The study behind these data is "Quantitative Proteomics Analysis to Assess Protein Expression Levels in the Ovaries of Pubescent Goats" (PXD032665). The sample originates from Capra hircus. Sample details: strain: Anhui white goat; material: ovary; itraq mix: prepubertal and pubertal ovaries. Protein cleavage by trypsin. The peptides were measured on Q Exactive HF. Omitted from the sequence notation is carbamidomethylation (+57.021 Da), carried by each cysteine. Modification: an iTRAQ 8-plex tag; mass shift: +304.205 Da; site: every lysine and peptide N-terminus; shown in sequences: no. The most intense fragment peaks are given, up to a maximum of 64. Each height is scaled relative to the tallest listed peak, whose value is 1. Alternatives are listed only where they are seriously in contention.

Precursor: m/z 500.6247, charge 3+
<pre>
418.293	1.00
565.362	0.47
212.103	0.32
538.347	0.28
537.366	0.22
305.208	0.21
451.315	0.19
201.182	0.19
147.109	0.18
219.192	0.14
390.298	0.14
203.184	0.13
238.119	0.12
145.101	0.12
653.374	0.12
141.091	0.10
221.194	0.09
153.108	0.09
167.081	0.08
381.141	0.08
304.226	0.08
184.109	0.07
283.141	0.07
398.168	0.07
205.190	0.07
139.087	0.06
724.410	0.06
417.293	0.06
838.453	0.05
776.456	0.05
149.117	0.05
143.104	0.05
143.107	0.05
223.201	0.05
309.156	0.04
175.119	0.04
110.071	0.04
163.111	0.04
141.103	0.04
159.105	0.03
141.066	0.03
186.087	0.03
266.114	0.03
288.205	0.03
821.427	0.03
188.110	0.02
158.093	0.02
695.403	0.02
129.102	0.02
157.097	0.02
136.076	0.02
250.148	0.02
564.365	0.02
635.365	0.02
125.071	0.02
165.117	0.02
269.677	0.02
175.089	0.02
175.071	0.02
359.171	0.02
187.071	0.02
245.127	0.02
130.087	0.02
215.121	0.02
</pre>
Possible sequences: {"LFPNADSK": 0.99}
Modified residues: only the fixed ones
Theoretical neutral mass: 1498.8605 Da
Precursor error: -5.5 ppm
Bond coverage: 7 of 7
Neutral mass: 1498.852 Da
Peak annotations: b1 418.293 | b2 565.362 | internal PN 212.103 | y2 538.347 | a2 537.366 | cleaved tag 305.208 | y1 451.315 | a1 390.298 | y3 653.374 | internal PN-CO 184.109 | internal PNA 283.141 | internal PNAD 398.168 | y4 724.410 | y5 838.453 | b4 776.456 | internal NA 186.087 | y5-NH3 821.427 | internal NA-CO 158.093 | y3-H2O 635.365 | y2 2+ 269.677 | internal FPN 359.171 | internal AD 187.071 | internal FP 245.127